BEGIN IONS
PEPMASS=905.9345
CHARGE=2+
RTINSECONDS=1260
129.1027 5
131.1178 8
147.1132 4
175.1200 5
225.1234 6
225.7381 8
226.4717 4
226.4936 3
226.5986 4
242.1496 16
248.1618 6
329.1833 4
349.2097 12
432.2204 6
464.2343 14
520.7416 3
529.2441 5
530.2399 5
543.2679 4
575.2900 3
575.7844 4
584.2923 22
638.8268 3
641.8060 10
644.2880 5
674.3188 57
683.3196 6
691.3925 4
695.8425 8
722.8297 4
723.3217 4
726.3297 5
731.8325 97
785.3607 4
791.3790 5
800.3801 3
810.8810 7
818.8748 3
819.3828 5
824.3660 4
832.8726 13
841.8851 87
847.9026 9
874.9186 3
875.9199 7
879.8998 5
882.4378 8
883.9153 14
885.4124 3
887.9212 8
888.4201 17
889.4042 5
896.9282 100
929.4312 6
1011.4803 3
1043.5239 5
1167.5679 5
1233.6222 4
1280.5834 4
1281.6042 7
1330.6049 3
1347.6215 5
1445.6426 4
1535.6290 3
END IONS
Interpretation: LQSAEDRERFDDTTK (secure, 99%)
Molecular formula: C74H119N23O30
Calculated mass: 1809.8493 Da
Mass error: +2.8 ppm
Cleavages seen: 11 of 14
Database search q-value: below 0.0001
Protein: Fumarate reductase iron-sulfur subunit (OGH68_22580, A0ABY6IAD2)
Location: 149-163
Protein's organism: Streptomyces peucetius
Measured neutral mass: 1809.854 Da
Residues whose order the peaks leave open: L1-Q2, A4-E5, F10-D11
Fragment matches: 129.1027 -> y1-18 | 147.1132 -> y1 | 225.1234 -> b2-17 | 242.1496 -> b2 | 248.1618 -> y2 | 329.1833 -> b3 | 349.2097 -> y3 | 464.2343 -> y4 | 543.2679 -> b9^2 | 575.2900 -> y9-18^2 | 575.7844 -> y9-17^2 | 584.2923 -> y9^2 | 641.8060 -> y10^2 | 644.2880 -> b6 | 674.3188 -> b11^2 | 722.8297 -> b12-18^2 | 723.3217 -> b12-17^2 | 726.3297 -> y6 | 731.8325 -> b12^2 | 785.3607 -> y13^2 | 800.3801 -> b7 | 824.3660 -> b14-17^2 | 832.8726 -> b14^2 | 882.4378 -> y7 | 896.9282 -> parent-18^2 | 929.4312 -> b8 | 1011.4803 -> y8 | 1167.5679 -> y9 | 1330.6049 -> b11-17 | 1347.6215 -> b11 | 1445.6426 -> b12-17

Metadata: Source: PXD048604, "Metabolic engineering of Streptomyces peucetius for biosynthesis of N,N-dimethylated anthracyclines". Sample source (organism): Streptomyces peucetius subsp. caesius. For digestion, trypsin was used. Acquisition: HCD on Q Exactive HF.